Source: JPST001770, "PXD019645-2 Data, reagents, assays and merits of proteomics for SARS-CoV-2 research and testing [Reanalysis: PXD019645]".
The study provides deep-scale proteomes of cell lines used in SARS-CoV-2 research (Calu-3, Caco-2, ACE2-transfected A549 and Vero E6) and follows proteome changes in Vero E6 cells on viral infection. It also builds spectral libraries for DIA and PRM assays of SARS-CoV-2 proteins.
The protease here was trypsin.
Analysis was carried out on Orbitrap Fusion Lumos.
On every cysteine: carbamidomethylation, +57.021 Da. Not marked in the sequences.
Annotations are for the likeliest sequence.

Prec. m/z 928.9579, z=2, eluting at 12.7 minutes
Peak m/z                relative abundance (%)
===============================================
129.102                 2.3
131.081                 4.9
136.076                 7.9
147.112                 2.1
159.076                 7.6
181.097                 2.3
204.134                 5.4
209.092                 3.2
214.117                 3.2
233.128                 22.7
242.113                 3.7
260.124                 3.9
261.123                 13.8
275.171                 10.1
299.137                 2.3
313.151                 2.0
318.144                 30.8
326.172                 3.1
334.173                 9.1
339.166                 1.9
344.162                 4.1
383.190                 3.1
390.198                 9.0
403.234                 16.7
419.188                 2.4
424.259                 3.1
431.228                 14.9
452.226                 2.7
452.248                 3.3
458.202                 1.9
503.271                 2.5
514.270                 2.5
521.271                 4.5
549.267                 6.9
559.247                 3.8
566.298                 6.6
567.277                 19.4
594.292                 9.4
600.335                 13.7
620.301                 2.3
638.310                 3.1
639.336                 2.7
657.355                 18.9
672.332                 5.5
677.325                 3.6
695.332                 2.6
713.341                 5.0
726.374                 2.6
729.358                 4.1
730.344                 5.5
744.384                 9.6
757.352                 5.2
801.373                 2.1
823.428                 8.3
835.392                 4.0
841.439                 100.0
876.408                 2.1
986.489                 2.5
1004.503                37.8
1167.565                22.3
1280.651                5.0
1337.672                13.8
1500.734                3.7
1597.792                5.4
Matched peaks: 147.112 is y(1)+ +K; 204.134 is y(2)+ +G; 275.171 is y(3)+ +A; 390.198 is y(4)+ +D; 600.335 is y(6)+ +PL; 657.355 is y(7)+ +G; 744.384 is y(8)+ +S; 841.439 is y(9)+ +P; 1004.503 is y(10)+ +Y; 1167.565 is y(11)+ +Y; 1280.651 is y(12)+ +L; 1337.672 is y(13)+ +G; 1500.734 is y(14)+ +Y; 1597.792 is y(15)+ +P; 159.076 is b(2)+ +SA; 260.124 is b(3)+ +T; 129.102 is y(1)-H2O+; 726.374 is y(8)-H2O+; 823.428 is y(9)-H2O+; 986.489 is y(10)-H2O+; 242.113 is b(3)-H2O+; 339.166 is b(4)-H2O+; 559.247 is b(6)-H2O+; 672.332 is b(7)-H2O+; 835.392 is b(8)-H2O+; 131.081 is a(2)+; 233.128 is internal-PY-CO; 261.123 is internal-PY; 318.144 is internal-PYG; 326.172 is internal-PLD; 334.173 is internal-YGL; 383.190 is internal-GPLD; 431.228 is internal-PYGL; 452.248 is internal-PSGPL; 567.277 is internal-PSGPLD; 594.292 is internal-PYGLY; 757.352 is internal-PYGLYY; 136.076 is Y immonium
Likeliest peptide: SATPYGLYYPSGPLDAGK
Confidence: very high
Chemical formula: C86H125N19O27
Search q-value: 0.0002